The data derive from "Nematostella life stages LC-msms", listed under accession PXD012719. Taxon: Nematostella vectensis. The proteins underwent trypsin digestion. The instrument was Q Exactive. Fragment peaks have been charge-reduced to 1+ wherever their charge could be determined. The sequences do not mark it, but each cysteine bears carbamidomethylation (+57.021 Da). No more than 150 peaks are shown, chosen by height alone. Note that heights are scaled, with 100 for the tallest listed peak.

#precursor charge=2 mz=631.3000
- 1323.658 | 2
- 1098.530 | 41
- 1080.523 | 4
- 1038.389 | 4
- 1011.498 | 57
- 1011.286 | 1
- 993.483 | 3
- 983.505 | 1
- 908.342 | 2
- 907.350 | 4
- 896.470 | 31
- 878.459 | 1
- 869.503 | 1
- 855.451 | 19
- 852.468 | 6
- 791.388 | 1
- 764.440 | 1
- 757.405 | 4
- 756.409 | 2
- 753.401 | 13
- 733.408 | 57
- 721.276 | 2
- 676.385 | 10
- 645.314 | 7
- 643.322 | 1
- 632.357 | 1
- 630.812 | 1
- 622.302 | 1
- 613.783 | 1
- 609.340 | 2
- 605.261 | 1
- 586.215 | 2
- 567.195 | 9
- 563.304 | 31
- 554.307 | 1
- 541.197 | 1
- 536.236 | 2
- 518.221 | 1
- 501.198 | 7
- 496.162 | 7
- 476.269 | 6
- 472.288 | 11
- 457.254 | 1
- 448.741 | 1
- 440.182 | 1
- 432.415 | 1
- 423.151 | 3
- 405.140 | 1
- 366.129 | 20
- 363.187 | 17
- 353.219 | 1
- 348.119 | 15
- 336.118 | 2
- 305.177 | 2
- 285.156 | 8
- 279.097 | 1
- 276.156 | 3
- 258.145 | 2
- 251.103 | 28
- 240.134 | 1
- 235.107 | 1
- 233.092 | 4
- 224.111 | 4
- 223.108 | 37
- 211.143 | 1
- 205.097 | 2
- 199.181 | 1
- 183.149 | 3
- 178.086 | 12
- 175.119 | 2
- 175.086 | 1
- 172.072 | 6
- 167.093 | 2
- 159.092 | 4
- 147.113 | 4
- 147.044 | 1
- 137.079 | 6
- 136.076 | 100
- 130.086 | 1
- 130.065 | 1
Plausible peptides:
1) YSDYGISLSEK | 0.99
Modifications: none
Molecular formula: C56H84N12O21
Calculated monoisotopic mass: 1260.5874 Da
Mass error: -1.5 ppm
Intensity explained: 74%
Backbone bonds with an ion: 10 of 10
Protein: Voltage-dependent anion-selective channel protein 2 (NEMVEDRAFT_v1g194326, A7SWS9)
Taxon: Nematostella vectensis
Stretches of unproven order: none
Ions assigned: y1 147.113, y2 276.156, y3 363.187, y4 476.269, y5 563.304, y6 676.385, y7 733.408, y8 896.470, y8++ 448.741, y9 1011.498, y10 1098.530, b2 251.103, b3 366.129, b5 586.215, y1-NH3 130.086, y2-H2O 258.145, y8-H2O 878.459, y9-H2O 993.483, y10-H2O 1080.523, b2-H2O 233.092, b3-H2O 348.119, a2 223.108, int DY 279.097, int DYG 336.118, int SDYG 423.151, immonium Y 136.076, immonium Y isotope 137.079, a2 isotope 224.111